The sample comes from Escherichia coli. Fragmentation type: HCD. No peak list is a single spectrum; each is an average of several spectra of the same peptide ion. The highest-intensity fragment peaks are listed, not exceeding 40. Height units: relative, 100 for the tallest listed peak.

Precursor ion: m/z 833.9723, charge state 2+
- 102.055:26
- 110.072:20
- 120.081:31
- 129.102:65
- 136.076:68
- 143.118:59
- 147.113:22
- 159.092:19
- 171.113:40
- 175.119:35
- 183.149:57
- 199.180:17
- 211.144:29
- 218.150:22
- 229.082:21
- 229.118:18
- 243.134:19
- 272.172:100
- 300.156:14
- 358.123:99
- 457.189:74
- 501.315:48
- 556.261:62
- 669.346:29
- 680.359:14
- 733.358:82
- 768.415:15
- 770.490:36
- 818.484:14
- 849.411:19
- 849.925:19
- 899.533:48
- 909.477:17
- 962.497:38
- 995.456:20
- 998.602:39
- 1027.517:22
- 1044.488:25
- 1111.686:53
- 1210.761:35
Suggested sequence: [+42.0106]-DAEVVLVEGLVPTRK
Certainty: very high, 99%
Chemical formula: C74H127N19O24
Theoretical neutral mass: 1665.9301 Da
From protein: Phosphate acetyltransferase (pta, P0A9M8)
Protein positions: 101-115
Residues the ladder does not order: D1-A2, G9-V11, P12-R14
Peaks accounted for:
Imm-E	102.06
y1-H2O	129.10
y1	147.11
b2	229.08
internal-AEV	300.16
b3	358.12
b4	457.19
y4	501.32
b5	556.26
b6	669.35
b7	768.42
y7	770.49
y8	899.53
y9	998.60
y10	1111.69
y11	1210.76